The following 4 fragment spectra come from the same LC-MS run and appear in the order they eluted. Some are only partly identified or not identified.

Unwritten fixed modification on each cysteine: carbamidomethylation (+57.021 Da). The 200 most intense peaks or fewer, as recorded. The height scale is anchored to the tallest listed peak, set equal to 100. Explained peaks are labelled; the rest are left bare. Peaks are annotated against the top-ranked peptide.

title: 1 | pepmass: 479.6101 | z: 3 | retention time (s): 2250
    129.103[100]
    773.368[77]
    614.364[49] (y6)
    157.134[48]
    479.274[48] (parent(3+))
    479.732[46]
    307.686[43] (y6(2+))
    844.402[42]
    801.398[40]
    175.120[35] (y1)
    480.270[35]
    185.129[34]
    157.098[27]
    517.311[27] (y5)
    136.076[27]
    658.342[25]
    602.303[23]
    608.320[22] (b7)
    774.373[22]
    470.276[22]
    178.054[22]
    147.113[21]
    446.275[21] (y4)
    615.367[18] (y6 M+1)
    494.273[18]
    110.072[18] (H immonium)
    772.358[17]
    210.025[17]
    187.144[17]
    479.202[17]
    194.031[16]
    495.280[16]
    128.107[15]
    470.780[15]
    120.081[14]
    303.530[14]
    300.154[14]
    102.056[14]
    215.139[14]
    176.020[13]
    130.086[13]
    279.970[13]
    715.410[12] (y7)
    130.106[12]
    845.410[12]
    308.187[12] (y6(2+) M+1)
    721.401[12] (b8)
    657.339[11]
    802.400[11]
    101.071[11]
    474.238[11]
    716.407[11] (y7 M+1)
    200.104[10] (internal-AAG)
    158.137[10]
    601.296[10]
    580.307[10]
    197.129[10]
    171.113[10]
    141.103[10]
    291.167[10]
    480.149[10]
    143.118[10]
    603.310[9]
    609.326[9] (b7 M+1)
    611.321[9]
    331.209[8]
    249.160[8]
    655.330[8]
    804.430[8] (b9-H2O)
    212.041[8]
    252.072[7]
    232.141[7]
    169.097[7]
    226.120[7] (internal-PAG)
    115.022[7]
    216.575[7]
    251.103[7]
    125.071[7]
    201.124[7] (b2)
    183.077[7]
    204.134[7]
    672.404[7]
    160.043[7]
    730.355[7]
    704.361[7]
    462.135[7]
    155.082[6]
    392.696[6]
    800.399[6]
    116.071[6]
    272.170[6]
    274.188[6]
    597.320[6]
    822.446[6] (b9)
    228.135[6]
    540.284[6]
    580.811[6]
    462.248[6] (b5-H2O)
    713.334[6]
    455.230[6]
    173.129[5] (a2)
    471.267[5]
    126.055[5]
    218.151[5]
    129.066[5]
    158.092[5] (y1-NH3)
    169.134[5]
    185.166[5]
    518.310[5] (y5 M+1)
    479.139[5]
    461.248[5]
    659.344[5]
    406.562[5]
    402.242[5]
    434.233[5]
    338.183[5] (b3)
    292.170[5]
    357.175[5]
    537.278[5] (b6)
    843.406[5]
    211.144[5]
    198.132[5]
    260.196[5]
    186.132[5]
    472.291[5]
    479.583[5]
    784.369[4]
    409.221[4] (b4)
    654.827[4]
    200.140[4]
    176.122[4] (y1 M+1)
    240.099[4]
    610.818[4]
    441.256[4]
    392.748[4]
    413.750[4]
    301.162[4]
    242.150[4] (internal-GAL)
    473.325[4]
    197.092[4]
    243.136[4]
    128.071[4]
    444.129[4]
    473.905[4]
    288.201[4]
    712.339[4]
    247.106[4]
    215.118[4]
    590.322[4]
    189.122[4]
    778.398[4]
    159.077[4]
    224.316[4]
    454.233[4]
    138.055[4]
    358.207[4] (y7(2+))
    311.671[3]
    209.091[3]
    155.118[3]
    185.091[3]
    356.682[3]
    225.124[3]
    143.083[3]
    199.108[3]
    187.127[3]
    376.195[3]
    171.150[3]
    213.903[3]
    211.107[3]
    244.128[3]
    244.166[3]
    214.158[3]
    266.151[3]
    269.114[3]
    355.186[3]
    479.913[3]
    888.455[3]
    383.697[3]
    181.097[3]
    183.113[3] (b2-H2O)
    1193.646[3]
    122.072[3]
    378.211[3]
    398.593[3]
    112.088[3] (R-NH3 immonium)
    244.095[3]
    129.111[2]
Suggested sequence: ISHAAGALTPAGITR picked at isotope +1 (99%)
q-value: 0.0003; Order taken from the database: I1-S2, A5-G6, G12-T14

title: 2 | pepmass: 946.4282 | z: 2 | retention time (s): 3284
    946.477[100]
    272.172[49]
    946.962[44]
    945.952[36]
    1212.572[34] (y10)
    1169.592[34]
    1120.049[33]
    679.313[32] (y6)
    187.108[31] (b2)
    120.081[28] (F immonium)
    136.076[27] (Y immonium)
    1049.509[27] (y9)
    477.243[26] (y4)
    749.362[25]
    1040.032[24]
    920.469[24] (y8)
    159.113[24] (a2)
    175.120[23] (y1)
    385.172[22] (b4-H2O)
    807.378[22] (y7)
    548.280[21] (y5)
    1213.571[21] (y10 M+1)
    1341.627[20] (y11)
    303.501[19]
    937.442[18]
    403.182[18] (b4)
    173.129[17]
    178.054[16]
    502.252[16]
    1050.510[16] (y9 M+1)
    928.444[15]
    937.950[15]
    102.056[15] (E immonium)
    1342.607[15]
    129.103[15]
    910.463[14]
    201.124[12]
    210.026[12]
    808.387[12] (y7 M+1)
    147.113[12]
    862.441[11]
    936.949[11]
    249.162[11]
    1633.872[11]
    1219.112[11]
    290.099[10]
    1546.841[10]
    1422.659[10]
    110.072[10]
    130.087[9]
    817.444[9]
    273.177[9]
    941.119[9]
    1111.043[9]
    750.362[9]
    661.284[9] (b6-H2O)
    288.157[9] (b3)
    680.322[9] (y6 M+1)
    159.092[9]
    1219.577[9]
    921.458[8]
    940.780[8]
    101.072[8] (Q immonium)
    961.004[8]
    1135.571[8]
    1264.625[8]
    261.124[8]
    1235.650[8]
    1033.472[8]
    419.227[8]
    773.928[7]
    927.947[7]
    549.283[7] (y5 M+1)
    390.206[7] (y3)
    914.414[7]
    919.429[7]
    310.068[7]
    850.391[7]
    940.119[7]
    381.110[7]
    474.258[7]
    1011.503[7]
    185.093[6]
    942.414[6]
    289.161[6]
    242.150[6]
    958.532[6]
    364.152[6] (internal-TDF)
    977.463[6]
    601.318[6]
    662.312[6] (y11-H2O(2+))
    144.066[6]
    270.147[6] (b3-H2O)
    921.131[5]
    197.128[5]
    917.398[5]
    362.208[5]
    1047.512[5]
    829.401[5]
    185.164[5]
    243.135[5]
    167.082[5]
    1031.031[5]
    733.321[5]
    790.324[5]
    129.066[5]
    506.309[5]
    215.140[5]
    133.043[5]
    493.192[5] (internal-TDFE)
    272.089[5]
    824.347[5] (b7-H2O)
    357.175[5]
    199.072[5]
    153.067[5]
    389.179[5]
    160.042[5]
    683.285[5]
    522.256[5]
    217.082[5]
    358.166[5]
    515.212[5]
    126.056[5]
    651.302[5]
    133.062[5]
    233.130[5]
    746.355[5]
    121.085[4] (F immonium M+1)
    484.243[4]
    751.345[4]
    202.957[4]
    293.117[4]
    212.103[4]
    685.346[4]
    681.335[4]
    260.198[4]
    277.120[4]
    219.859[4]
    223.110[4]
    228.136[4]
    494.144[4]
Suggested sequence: SVTDFEYELQMASTNR picked at isotope +1 (90%)
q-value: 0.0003; Order taken from the database: S1-V2, T14-N15

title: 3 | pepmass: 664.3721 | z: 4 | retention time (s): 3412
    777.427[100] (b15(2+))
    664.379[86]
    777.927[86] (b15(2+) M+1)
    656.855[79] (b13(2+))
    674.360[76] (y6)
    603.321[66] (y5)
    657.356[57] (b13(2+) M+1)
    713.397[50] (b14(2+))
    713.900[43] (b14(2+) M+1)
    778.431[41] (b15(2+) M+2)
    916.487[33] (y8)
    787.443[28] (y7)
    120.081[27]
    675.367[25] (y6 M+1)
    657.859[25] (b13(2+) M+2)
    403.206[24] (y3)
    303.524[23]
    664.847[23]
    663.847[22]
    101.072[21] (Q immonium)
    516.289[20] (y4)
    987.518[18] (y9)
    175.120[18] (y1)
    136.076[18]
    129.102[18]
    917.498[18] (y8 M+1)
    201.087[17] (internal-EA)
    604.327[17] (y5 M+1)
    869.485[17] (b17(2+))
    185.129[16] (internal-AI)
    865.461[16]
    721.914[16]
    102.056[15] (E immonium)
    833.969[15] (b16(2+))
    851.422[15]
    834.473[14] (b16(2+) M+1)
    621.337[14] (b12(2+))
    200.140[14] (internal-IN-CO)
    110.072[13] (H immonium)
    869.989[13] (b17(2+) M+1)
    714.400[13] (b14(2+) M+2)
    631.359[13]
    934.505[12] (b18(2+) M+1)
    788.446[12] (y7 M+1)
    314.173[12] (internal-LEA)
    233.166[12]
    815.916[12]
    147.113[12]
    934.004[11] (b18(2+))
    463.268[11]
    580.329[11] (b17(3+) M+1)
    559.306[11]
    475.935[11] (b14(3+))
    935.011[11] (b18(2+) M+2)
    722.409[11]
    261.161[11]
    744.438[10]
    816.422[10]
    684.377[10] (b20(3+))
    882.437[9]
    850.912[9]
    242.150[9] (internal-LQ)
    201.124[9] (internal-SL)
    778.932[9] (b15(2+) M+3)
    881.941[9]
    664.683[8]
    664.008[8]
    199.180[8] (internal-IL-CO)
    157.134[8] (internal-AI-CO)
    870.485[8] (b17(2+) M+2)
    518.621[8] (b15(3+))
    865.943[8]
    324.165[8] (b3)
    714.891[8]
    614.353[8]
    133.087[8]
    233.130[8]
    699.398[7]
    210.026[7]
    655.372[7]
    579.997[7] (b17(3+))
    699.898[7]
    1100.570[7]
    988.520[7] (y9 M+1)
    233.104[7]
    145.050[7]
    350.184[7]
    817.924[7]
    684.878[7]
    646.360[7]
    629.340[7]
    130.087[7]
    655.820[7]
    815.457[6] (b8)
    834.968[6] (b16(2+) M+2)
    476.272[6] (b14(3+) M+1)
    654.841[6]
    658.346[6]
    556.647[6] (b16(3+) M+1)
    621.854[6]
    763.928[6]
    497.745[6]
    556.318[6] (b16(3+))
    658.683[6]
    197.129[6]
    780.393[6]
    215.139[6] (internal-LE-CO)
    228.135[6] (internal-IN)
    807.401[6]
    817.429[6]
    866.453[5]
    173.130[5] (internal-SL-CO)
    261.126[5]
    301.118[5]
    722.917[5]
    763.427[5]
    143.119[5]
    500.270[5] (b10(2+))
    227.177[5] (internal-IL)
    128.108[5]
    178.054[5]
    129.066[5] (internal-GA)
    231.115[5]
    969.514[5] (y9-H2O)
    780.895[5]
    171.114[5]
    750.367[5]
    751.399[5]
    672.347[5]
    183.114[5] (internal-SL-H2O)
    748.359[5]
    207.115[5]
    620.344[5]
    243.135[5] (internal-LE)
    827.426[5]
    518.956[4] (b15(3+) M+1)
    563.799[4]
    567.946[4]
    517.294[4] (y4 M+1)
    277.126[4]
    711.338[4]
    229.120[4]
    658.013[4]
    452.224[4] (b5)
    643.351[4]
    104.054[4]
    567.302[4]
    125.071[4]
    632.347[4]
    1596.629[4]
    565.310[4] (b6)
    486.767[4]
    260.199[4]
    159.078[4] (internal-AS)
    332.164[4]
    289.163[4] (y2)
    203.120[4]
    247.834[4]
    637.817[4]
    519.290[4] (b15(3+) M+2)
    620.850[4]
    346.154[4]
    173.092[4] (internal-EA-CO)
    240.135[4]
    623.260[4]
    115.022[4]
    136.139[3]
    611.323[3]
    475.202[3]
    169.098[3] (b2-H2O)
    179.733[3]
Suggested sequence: SVHGAILHPSLEALQIAELASINNR picked at isotope +1 (99%)
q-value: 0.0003; Order taken from the database: S1-H3, G4-A5, L7-H8, P9-S10, L11-E12

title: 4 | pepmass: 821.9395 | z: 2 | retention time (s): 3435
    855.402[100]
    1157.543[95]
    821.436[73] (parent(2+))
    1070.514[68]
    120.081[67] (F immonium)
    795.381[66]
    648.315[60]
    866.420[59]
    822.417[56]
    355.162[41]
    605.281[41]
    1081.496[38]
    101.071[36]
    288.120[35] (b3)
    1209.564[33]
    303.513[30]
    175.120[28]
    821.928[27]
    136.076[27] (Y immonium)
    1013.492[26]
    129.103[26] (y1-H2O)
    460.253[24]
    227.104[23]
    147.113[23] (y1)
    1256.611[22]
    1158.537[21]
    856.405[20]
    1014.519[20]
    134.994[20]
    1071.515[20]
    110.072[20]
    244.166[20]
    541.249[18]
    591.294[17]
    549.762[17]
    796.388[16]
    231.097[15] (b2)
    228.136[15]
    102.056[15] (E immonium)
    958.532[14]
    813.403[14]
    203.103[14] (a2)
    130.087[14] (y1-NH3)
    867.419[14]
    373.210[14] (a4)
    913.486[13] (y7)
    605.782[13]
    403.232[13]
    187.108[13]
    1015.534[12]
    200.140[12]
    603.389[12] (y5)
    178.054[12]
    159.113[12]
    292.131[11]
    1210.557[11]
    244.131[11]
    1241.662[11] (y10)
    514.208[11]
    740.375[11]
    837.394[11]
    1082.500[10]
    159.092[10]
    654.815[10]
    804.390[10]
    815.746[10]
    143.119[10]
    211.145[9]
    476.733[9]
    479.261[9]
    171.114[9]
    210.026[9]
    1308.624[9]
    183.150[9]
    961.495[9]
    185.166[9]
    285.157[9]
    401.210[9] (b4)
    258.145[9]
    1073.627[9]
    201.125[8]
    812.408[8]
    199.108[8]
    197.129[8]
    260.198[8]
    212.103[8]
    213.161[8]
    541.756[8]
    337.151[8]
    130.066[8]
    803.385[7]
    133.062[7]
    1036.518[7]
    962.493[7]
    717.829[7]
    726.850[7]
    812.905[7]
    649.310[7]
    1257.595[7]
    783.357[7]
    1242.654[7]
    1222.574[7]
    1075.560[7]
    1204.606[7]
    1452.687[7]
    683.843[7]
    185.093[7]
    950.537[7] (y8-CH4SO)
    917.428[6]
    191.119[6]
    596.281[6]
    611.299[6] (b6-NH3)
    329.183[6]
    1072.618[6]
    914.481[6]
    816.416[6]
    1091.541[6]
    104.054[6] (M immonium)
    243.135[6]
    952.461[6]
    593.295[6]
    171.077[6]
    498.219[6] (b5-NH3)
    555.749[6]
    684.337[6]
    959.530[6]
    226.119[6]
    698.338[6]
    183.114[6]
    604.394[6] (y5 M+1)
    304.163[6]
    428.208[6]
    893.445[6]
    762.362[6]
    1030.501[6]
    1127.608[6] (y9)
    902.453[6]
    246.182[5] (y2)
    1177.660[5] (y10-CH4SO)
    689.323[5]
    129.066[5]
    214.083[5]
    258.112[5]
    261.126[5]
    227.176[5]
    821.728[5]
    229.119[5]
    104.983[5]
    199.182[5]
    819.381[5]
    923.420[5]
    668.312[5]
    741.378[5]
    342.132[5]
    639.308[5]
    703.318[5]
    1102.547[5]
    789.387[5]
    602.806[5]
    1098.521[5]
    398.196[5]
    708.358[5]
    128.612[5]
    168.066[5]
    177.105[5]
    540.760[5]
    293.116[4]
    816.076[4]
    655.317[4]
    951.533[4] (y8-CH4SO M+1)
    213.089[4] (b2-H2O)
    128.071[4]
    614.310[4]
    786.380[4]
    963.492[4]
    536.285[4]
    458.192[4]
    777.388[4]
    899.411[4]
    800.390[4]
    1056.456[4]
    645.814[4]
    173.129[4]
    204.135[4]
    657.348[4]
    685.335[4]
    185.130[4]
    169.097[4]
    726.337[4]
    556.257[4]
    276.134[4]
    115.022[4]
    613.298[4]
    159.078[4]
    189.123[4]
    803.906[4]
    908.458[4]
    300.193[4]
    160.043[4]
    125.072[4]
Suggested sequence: TEGINLTYM[+15.9949]PFLVK picked at isotope +1 (80%)

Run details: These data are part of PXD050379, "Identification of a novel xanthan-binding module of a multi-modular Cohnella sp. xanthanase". Species of origin: Cohnella sp. Experimental condition: strain: 56 VKM B-36720; genome: JAZDQE000000000; material: culture supernatant (secretome); extract: in-gel tryptic digest. Digestion: trypsin. Spectra were recorded on Q Exactive HF using HCD fragmentation.